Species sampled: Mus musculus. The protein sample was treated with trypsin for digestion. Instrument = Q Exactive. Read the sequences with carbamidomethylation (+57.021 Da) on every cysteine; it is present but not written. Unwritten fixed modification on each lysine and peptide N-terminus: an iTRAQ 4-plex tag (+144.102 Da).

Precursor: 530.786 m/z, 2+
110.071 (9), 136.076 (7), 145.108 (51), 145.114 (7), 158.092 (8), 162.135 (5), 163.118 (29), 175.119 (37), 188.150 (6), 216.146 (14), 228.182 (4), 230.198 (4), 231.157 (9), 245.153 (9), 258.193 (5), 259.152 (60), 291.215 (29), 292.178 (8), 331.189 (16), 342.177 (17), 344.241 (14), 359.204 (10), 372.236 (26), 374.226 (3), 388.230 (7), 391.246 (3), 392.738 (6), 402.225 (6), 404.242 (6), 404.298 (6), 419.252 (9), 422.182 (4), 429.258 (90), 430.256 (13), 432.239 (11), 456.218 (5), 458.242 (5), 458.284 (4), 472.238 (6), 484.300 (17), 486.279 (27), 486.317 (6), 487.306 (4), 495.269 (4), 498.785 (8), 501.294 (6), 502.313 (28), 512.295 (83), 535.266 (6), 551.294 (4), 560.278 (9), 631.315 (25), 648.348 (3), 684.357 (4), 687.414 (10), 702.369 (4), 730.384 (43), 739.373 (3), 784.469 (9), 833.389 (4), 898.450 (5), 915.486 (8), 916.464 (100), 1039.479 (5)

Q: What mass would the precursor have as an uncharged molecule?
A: (m/z − 1.00728) × 2 = 1059.557 Da.

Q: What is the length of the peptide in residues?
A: 8 residues in total.

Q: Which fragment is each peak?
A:
cleaved tag	145.108
y1-NH3	158.092
y1	175.119
b1	331.189
y3-NH3	342.177
y3	359.204
b2	430.256
y4-NH3	456.218
b3	501.294
y5	560.278
y6	631.315
b5-H2O	684.357
b5	702.369
y7	730.384

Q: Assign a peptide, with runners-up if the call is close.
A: WVASNPSR [high]

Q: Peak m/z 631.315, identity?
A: mz=631.315; ion=y6; description=the last 6 residues (ASNPSR), charge 1+

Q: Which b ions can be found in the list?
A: b1, b2, b3 and b5.

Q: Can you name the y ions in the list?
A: y1, y3, y5, y6 and y7.